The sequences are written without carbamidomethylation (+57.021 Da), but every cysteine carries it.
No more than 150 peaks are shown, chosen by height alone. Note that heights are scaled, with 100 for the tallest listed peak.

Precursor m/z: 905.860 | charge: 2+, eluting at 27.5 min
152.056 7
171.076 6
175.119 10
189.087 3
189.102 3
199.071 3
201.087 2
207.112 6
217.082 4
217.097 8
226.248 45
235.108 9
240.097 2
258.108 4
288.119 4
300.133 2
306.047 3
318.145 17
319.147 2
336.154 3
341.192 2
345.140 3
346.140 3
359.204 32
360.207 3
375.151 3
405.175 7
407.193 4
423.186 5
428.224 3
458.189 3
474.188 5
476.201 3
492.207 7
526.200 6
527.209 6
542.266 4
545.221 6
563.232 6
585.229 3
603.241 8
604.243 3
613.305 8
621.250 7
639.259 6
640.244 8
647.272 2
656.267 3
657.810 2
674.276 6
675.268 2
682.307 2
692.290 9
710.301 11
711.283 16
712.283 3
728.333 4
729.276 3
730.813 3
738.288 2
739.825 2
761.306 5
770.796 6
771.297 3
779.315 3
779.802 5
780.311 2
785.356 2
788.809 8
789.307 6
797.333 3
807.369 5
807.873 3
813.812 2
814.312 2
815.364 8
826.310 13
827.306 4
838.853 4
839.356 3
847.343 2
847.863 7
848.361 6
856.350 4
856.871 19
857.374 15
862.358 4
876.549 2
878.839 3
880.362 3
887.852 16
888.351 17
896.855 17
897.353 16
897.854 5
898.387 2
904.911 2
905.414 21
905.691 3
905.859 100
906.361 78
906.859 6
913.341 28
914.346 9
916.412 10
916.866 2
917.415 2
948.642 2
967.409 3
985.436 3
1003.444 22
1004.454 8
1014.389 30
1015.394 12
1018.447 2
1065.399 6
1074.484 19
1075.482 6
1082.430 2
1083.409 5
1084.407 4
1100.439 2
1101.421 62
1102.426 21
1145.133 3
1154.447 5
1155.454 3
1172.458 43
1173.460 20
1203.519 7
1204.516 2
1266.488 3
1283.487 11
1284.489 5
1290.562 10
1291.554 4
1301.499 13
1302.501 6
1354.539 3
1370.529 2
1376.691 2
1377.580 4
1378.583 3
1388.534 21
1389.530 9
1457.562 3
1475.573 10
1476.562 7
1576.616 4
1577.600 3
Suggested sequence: FSTSSEASTSDANS(+79.97)PSR
Confidence: confident, 98%
Molecular formula: C68H108N21O35P
Share of listed intensity explained: 77%
Backbone bonds with an ion: 14 of 16
Measured neutral mass: 1809.705 Da
Order not shown by the fragments: F1-S2, P15-S16
Ions assigned:
905.859	precursor^2+
906.361	precursor^2+ 13C
1101.421	y10
1172.458	y11
359.204	y3
1014.389	y9
913.341	y8
1003.444	y10-98
1388.534	y13
1102.426	y10 13C
1173.460	y11 13C
1074.484	y11-98
856.871	precursor-98^2+
896.855	precursor-18^2+
318.145	b3-18
711.283	y6
897.353	precursor-18^2+ 13C
857.374	precursor-98^2+ 13C
826.310	y7
1301.499	y12
1015.394	y9 13C
1283.487	y12-18
710.301	b7
916.412	y9-98
1475.573	y14
175.119	y1
1290.562	y13-98
914.346	y8 13C
235.108	b2
692.290	b7-18
1389.530	y13 13C
815.364	y8-98
1004.454	y10-98 13C
613.305	y6-98
217.097	b2-18
640.244	y5
788.809	y15^2+
1203.519	y12-98
492.207	b5-18
621.250	b6-18
405.175	b4-18
639.259	b6
1075.482	y11-98 13C
1302.501	y12 13C
906.859	precursor^2+ 13C2
526.200	y4
171.076	ST-18 internal
207.112	a2
789.307	y15^2+ 13C
1284.489	y12-18 13C
1083.409	y10-18
897.854	precursor-18^2+ 13C2
779.802	y15-18^2+
1154.447	y11-18
423.186	b4
217.082	SE internal
1377.580	y14-98
542.266	y5-98
1576.616	y15
1291.554	y13-98 13C
1084.407	y10-18 13C
827.306	y7 13C
288.119	SEA internal
728.333	y7-98
1378.583	y14-98 13C
1354.539	b14-98
779.315	b8-18
375.151	SSEA internal
797.333	b8
967.409	b10-18
360.207	y3 13C
880.362	b9-18
189.087	ST internal
712.283	y6 13C
336.154	b3
1155.454	y11-18 13C
428.224	y4-98
199.071	SE-18 internal
1457.562	y14-18
729.276	y14-18^2+
1100.439	b11
1204.516	y12-98 13C
341.192	y3-18
1082.430	b11-18
739.825	y15-98^2+
780.311	b8-18 13C
682.307	a7
319.147	b3-18 13C
917.415	y9-98 13C
1370.529	y13-18
898.387	b9
738.288	y14^2+
201.087	EA internal

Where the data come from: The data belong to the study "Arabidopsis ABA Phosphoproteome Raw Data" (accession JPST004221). Material from Arabidopsis thaliana was analysed. Sample details: strain: Col-0; genotype: wild type; material: shoot; treatment: abscisic acid (ABA); dose: 50 µM; time: 90 min; extract: phosphopeptide enrichment (HAMMOC). The protease here was trypsin. Peptides were fragmented with HCD and the spectra were recorded on Q Exactive.